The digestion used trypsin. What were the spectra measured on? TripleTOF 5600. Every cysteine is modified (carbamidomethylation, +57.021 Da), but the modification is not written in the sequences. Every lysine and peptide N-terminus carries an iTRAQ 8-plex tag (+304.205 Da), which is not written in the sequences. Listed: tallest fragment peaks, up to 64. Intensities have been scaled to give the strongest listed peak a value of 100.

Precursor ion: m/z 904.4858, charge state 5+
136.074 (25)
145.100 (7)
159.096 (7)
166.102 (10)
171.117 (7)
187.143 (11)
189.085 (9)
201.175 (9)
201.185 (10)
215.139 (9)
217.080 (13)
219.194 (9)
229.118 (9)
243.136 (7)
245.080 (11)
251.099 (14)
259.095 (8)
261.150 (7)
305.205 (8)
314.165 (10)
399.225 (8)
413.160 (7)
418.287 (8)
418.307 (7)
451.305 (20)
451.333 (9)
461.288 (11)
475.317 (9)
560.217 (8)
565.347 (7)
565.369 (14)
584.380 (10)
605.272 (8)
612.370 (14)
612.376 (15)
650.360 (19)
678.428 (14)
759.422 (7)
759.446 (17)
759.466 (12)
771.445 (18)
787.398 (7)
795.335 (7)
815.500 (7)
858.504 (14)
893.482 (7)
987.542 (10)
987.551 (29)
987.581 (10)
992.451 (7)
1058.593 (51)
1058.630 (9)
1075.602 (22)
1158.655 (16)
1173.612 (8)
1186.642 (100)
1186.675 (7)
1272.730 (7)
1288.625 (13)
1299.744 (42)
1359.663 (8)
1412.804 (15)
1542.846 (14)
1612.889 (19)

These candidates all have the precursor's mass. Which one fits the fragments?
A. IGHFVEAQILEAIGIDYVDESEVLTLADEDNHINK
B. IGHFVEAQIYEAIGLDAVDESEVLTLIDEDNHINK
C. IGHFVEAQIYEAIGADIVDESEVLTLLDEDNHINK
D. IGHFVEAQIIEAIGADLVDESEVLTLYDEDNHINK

Best fit: A

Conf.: high, 99%
Peak assignments: 565.369 is y_2+, 815.500 is y_4+, 1173.612 is y_7+, 1288.625 is y_8+, 1359.663 is y_9+, 787.398 is y_11++, 893.482 is y_13++, 475.317 is b_2+, 612.376 is b_3+, 759.446 is b_4+, 858.504 is b_5+, 987.551 is b_6+, 1058.593 is b_7+, 1186.642 is b_8+, 1299.744 is b_9+, 650.360 is b_9++, 1412.804 is b_10+, 771.445 is b_11++, 1612.889 is b_12+, 584.380 is a_3+, 1158.655 is a_8+, 187.143 is int LT-CO, 189.085 is int ES-CO, 215.139 is int LT, 217.080 is int ES, 229.118 is int VE, 399.225 is int IGID, 136.074 is immonium Y